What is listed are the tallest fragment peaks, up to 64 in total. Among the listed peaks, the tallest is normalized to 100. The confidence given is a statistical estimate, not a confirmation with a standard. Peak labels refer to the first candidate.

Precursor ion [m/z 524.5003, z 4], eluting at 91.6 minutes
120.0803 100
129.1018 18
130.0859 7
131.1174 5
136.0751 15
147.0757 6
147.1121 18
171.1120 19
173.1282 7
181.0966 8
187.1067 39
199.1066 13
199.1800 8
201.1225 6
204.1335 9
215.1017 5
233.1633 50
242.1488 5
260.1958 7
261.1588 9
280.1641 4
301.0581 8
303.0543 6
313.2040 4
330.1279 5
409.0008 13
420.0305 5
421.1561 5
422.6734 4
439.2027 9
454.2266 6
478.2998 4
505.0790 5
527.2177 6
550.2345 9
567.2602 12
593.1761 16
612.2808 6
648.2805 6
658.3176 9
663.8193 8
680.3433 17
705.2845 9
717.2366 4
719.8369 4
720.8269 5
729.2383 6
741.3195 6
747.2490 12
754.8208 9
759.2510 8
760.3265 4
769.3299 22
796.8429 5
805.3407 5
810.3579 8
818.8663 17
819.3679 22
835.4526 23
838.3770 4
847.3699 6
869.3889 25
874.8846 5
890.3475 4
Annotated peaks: y1 (147.1121) | y2 (204.1335) | y4 (454.2266) | y6 (658.3176) | y12 2+ (648.2805) | y15 2+ (769.3299) | y16 2+ (818.8663) | y17 2+ (869.3889) | b2 (261.1588) | y1-H2O (129.1018) | y1-NH3 (130.0859) | y2-NH3 (187.1067) | y15-H2O 2+ (760.3265) | y16-NH3 2+ (810.3579) | a2 (233.1633) | internal PT-CO (171.1120) | internal TV-CO (173.1282) | internal PT-H2O (181.0966) | internal PT (199.1066) | internal TV (201.1225) | internal QL (242.1488) | Imm-F (120.0803) | Imm-Y (136.0751) | y16 2+ isotope (819.3679)
First choice: FLPTVGGQLETAGQGFSYGK and a potassium ion in place of a proton (+37.956 Da), position not fixed by the fragments
Certainty: 40%
Not ruled out: another sequence or form (confidence 60%)

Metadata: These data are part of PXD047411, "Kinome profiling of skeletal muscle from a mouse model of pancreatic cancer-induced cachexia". The sample originates from Mus musculus. Experimental condition: strain: C57BL/6J; material: quadriceps muscle; extract: multiplexed kinase inhibitor bead enrichment. Protein digestion was performed with trypsin. MS instrument: Q Exactive HF | fragmentation: HCD.